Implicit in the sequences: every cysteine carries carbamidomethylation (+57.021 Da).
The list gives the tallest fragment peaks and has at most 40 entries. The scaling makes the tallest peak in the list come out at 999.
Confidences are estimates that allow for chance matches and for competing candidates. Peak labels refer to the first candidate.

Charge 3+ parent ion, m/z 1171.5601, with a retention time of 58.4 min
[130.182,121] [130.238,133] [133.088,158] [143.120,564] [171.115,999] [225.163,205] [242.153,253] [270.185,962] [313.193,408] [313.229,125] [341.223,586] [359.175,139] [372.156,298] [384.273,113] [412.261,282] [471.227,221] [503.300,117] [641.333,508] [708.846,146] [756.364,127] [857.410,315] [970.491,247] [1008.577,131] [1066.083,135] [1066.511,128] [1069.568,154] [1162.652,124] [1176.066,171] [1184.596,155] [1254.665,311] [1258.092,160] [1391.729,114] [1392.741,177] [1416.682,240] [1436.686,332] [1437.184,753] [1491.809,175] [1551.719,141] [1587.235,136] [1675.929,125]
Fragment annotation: y6 at 756.364; y7 at 857.410; y8 at 970.491; y9 at 1069.568; y10 at 1184.596; y12 at 1416.682; y12²⁺ at 708.846; b2 at 171.115; b3 at 270.185; b4 at 341.223; b5 at 412.261; b7 at 641.333; a2 at 143.120; a4 at 313.229; internal VAA at 242.153; internal PFN at 359.175; internal AAND at 372.156
Shortlist:
1) AVVAANDPFNYGYLDNSEGVTMDVITDHDIEK, probable, 90%
PTMs: none
Molecular formula: C153H230N38O55S
Calculated mass: 3511.6089 Da
Mass error: +14.1 ppm
Protein match: serine-type D-Ala-D-Ala carboxypeptidase (CNY62_05985, A0A1D2M098)
Residues: 386-417
Organism: Brochothrix thermosphacta
Observed mass: 3511.658 Da

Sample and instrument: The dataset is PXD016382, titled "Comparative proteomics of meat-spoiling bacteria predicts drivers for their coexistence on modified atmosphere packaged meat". The sample: material: bacterial cells; medium: meat simulation medium; time: exponential growth phase. Proteins were cut into peptides with trypsin. Acquisition: HCD on Q Exactive HF-X.